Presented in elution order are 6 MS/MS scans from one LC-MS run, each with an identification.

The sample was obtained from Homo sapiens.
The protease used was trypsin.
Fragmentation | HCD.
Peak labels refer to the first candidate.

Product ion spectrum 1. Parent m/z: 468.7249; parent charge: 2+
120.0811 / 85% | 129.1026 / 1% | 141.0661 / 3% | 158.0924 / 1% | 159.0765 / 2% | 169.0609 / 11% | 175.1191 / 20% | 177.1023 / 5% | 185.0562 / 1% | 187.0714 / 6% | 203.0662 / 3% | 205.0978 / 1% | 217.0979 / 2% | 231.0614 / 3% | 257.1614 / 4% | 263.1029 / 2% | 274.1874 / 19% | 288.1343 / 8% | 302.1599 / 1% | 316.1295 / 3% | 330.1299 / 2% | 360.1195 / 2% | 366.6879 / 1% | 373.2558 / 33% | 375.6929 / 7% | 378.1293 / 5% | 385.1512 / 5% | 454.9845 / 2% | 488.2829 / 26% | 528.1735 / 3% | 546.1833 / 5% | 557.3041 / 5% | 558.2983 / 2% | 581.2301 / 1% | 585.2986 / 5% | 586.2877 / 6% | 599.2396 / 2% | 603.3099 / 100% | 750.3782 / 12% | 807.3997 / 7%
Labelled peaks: y1 = 175.1191 | y2 = 274.1874 | y3 = 373.2558 | y4 = 488.2829 | y5 = 603.3099 | y5 2+ = 302.1599 | y6 = 750.3782 | y6 2+ = 375.6929 | y7 = 807.3997 | b2 = 187.0714 | y1-NH3 = 158.0924 | y2-NH3 = 257.1614 | y5-H2O = 585.2986 | y5-NH3 = 586.2877 | y6-H2O 2+ = 366.6879 | b2-H2O = 169.0609 | b3-H2O = 316.1295 | b5-H2O = 546.1833 | a2 = 159.0765 | internal-GF-CO = 177.1023 | internal-N(+0.98)D-CO = 203.0662 | internal-GF = 205.0978 | internal-N(+0.98)D = 231.0614 | internal-FN(+0.98) = 263.1029 | internal-N(+0.98)DV = 330.1299 | internal-FN(+0.98)D = 378.1293 | F immonium = 120.0811
Leading candidate: EGFN(+0.98)DVVR
Match probability: 0.99

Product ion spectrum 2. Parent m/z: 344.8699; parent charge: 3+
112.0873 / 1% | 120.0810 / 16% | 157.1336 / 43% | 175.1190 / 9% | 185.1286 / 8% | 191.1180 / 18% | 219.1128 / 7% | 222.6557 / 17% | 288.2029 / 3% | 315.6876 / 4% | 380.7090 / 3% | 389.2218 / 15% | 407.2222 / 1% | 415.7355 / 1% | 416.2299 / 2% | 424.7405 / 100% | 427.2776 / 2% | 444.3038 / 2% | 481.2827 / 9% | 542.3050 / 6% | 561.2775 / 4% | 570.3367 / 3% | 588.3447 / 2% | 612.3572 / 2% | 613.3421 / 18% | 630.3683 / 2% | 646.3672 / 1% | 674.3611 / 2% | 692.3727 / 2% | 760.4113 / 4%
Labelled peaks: y1 = 175.1190 | y2 = 288.2029 | y3 = 444.3038 | y3 2+ = 222.6557 | y5 = 630.3683 | y5 2+ = 315.6876 | y6 2+ = 389.2218 | y7 2+ = 424.7405 | y8 2+ = 481.2827 | b2 = 185.1286 | y3-NH3 = 427.2776 | y4-NH3 = 542.3050 | y5-H2O = 612.3572 | y5-NH3 = 613.3421 | y6-NH3 = 760.4113 | y6-NH3 2+ = 380.7090 | y7-H2O 2+ = 415.7355 | y7-NH3 2+ = 416.2299 | a2 = 157.1336 | internal-AF-CO = 191.1180 | internal-AF = 219.1128 | R-NH3 immonium = 112.0873 | F immonium = 120.0810
Leading candidate: AIAFADRLR
Match probability: 0.99

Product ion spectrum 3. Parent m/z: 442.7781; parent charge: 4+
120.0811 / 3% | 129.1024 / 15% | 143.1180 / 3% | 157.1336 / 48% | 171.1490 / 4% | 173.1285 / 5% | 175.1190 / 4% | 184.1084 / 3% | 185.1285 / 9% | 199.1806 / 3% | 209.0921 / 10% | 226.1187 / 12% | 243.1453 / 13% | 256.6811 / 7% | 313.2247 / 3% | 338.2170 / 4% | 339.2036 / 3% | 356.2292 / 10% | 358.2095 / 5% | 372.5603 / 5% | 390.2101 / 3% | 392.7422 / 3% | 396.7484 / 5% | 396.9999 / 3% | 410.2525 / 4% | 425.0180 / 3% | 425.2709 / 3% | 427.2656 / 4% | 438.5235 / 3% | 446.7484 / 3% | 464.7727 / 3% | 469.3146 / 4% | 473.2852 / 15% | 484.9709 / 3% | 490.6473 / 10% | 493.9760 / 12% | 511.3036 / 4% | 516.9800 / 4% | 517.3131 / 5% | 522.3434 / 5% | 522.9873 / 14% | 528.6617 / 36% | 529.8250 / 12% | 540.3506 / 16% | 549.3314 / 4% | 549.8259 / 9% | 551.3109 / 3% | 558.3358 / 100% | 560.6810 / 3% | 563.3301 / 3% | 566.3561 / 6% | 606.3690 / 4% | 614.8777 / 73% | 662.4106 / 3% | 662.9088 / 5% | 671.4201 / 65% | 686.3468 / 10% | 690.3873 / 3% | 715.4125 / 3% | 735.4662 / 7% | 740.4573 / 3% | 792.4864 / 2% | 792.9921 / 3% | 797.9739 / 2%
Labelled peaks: y1 = 175.1190 | y3 = 390.2101 | y6 = 690.3873 | y8 2+ = 473.2852 | y9 2+ = 529.8250 | y10 2+ = 558.3358 | y10 3+ = 372.5603 | y11 2+ = 614.8777 | y11 3+ = 410.2525 | y12 2+ = 671.4201 | y13 2+ = 735.4662 | y13 3+ = 490.6473 | y14 2+ = 792.4864 | y14 3+ = 528.6617 | y14 4+ = 396.7484 | y15 3+ = 566.3561 | y15 4+ = 425.0180 | b2 = 185.1285 | b4 = 427.2656 | b5 = 540.3506 | y8-NH3 2+ = 464.7727 | y10-H2O 2+ = 549.3314 | y10-NH3 2+ = 549.8259 | y11-NH3 2+ = 606.3690 | y12-H2O 2+ = 662.4106 | y12-NH3 2+ = 662.9088 | b5-H2O = 522.3434 | a2 = 157.1336 | precursor-NH3 4+ = 438.5235 | internal-NK = 243.1453 | internal-INK = 356.2292 | internal-INKL = 469.3146 | y14 4+ M+1 = 396.9999 | y15 4+ M+1 = 425.2709 | y14 2+ M+1 = 792.9921
Leading candidate: AINKLIGLVRKATQSR
Match probability: 0.99

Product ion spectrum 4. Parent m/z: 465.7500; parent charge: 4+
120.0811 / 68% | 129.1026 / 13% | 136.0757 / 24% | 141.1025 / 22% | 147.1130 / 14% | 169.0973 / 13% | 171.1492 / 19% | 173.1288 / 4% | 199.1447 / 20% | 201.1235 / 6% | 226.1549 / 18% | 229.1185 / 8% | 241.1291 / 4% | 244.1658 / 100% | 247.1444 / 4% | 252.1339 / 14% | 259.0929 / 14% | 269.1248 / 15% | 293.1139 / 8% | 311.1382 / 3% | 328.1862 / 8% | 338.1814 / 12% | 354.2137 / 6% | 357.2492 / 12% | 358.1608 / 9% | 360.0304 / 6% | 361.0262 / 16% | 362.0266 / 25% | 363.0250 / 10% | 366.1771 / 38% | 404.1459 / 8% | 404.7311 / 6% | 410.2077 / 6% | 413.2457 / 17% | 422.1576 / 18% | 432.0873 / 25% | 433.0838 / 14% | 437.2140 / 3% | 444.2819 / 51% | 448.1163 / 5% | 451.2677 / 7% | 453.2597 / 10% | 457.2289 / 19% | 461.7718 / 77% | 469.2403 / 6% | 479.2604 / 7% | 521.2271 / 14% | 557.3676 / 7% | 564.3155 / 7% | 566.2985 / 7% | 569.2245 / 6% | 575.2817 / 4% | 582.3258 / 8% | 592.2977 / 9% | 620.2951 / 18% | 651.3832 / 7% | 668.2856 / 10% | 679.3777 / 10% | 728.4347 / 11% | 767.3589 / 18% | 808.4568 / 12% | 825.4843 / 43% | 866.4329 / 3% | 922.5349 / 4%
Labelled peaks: y1 = 147.1130 | y2 = 244.1658 | y3 = 357.2492 | y4 = 444.2819 | y5 = 557.3676 | y7 = 728.4347 | y8 = 825.4843 | y8 2+ = 413.2457 | y9 = 922.5349 | y9 2+ = 461.7718 | b2 = 199.1447 | b3 = 328.1862 | b4 = 457.2289 | b5 = 620.2951 | b6 = 767.3589 | b7 = 866.4329 | y1-H2O = 129.1026 | y2-H2O = 226.1549 | y8-NH3 = 808.4568 | y8-NH3 2+ = 404.7311 | y9-NH3 2+ = 453.2597 | a2 = 171.1492 | a5 = 592.2977 | internal-AP-CO = 141.1025 | internal-AP = 169.0973 | internal-IS-CO = 173.1288 | internal-IS = 201.1235 | internal-VE = 229.1185 | internal-FV = 247.1444 | internal-PPG = 252.1339 | internal-EE = 259.0929 | internal-PGN = 269.1248 | internal-EY = 293.1139 | internal-YF = 311.1382 | internal-VEE = 358.1608 | internal-PPGN = 366.1771 | internal-EEY-H2O = 404.1459 | internal-YFV = 410.2077 | internal-EEY = 422.1576 | internal-PGNIS = 469.2403 | internal-PPGNI = 479.2604 | internal-VEEY = 521.2271 | internal-EEYF = 569.2245 | internal-PGNISL = 582.3258 | F immonium = 120.0811 | Y immonium = 136.0757
Leading candidate: VVEEYFVAPPGNISLPK with an M+1 precursor
Match probability: 0.90

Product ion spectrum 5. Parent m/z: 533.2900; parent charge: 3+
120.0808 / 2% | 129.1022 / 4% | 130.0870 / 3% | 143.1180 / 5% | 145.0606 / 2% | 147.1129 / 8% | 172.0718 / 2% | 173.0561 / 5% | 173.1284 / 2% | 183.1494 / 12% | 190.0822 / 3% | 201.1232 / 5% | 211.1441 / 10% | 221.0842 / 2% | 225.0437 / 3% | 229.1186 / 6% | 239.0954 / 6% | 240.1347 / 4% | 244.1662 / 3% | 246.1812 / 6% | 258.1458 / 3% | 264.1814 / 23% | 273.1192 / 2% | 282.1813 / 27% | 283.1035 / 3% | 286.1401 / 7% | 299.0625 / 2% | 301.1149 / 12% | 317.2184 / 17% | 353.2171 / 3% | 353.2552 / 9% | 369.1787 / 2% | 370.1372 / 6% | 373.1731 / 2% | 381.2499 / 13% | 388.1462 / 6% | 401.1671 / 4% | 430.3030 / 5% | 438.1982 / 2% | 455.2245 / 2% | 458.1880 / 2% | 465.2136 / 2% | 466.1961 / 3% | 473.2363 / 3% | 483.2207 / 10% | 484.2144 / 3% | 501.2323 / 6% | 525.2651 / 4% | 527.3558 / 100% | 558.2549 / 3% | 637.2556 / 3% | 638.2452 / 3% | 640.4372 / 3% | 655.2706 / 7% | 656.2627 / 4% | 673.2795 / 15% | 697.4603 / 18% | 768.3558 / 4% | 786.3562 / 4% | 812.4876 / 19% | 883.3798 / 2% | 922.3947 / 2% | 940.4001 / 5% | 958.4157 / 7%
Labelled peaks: y1 = 147.1129 | y2 = 246.1812 | y3 = 317.2184 | y4 = 430.3030 | y5 = 527.3558 | y5 2+ = 264.1814 | y6 = 640.4372 | y7 = 697.4603 | y8 = 812.4876 | b2 = 173.0561 | b3 = 301.1149 | b4 = 388.1462 | b5 = 501.2323 | b6 = 558.2549 | b7 = 673.2795 | b8 = 786.3562 | b10 = 958.4157 | y1-H2O = 129.1022 | y1-NH3 = 130.0870 | b3-H2O = 283.1035 | b4-H2O = 370.1372 | b5-H2O = 483.2207 | b7-H2O = 655.2706 | b8-H2O = 768.3558 | b9-H2O = 883.3798 | b10-H2O = 940.4001 | a2 = 145.0606 | a3 = 273.1192 | a5 = 473.2363 | internal-SL-CO = 173.1284 | internal-IP-CO = 183.1494 | internal-SL = 201.1232 | internal-IP = 211.1441 | internal-DL = 229.1186 | internal-SLG-H2O = 240.1347 | internal-SLG = 258.1458 | internal-PIA = 282.1813 | internal-LGD = 286.1401 | internal-SLGD = 373.1731 | internal-GIPI = 381.2499 | internal-GDLD = 401.1671
Leading candidate: N(+0.98)GQSLGDLDGIPIAVK
Match probability: 0.90

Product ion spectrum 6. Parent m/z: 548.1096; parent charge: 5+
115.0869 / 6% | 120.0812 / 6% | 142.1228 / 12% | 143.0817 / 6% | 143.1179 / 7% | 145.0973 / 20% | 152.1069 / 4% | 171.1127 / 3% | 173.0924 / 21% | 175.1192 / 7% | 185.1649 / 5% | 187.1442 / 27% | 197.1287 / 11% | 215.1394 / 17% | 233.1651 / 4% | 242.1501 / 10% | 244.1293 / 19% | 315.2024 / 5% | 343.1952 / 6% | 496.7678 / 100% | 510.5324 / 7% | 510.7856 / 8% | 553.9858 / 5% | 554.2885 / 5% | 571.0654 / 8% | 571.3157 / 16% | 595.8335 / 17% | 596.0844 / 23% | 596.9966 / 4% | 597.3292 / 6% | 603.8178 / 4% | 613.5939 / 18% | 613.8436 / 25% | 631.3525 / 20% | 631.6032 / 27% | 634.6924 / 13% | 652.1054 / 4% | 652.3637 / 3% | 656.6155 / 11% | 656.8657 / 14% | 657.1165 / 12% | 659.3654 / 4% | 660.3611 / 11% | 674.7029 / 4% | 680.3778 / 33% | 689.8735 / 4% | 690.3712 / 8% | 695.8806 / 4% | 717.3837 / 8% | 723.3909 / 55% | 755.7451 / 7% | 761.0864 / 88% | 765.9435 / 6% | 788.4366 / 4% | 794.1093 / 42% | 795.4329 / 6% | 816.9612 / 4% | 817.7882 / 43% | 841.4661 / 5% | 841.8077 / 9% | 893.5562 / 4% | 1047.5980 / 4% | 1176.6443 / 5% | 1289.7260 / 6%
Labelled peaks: y1 = 175.1192 | y7 = 788.4366 | y9 2+ = 496.7678 | y10 2+ = 554.2885 | y11 2+ = 603.8178 | y12 2+ = 660.3611 | y13 2+ = 695.8806 | y15 3+ = 553.9858 | y16 3+ = 596.9966 | y17 3+ = 634.6924 | y18 3+ = 680.3778 | y19 3+ = 723.3909 | y20 3+ = 761.0864 | y21 3+ = 794.1093 | y22 3+ = 817.7882 | y23 3+ = 841.4661 | b2 = 215.1394 | b2-H2O = 197.1287 | a2 = 187.1442 | internal-AA-CO = 115.0869 | internal-AA = 143.0817 | internal-AV-CO = 143.1179 | internal-TA-CO = 145.0973 | internal-AV = 171.1127 | internal-TA = 173.0924 | internal-AAV = 242.1501 | internal-TAA = 244.1293 | internal-TAAV = 343.1952 | F immonium = 120.0812 | y16 3+ M+1 = 597.3292 | y23 3+ M+1 = 841.8077
Leading candidate: ITAAVIEHLERLALVDFGSREAVAR
Match probability: 0.99